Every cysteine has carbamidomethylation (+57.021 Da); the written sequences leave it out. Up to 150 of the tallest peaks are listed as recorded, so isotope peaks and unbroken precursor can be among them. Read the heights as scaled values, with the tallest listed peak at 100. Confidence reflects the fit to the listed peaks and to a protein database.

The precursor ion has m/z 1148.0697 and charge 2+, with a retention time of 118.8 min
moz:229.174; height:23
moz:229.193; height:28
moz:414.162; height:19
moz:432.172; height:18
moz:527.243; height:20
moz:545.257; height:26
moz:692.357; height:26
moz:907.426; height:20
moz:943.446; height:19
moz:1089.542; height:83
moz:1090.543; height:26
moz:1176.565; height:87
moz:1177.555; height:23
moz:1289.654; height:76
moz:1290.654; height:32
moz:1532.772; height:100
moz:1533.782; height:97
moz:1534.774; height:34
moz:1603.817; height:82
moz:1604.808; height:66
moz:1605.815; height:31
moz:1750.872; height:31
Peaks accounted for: 692.36 (y6) | 1089.54 (y9) | 1176.57 (y10) | 1289.65 (y11) | 1532.77 (y14) | 1603.82 (y15) | 1750.87 (y16) | 545.26 (b6) | 907.43 (b10) | 527.24 (b6-H2O) | 1090.54 (y9 13C) | 1290.65 (y11 13C) | 1533.78 (y14 13C) | 1534.77 (y14 13C2) | 1604.81 (y15 13C) | 1605.82 (y15 13C2)
ID: LDSASAFAGSVISPHYDSLMVK (highly likely, 90%)
PTMs: none
Precursor error: -0.2 ppm
Share of listed intensity explained: 87%
Cleavages seen: 8 of 21
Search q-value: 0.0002
Neutral mass: 2294.125 Da
Order not fixed by the main ion series: L1-A6, G9-S10, P14-Y16, D17-K22

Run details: Sample source (organism): Caenorhabditis elegans. The sample: material: whole animals, neuronal proteins labelled by TurboID; genotype: pkc-1(nj3) loss of function; pan-neuronal TurboID; time: young adult; extract: streptavidin-enriched proteins, total peptides. Digestion of the proteins employed trypsin. How were the spectra acquired? On Q Exactive HF, using HCD.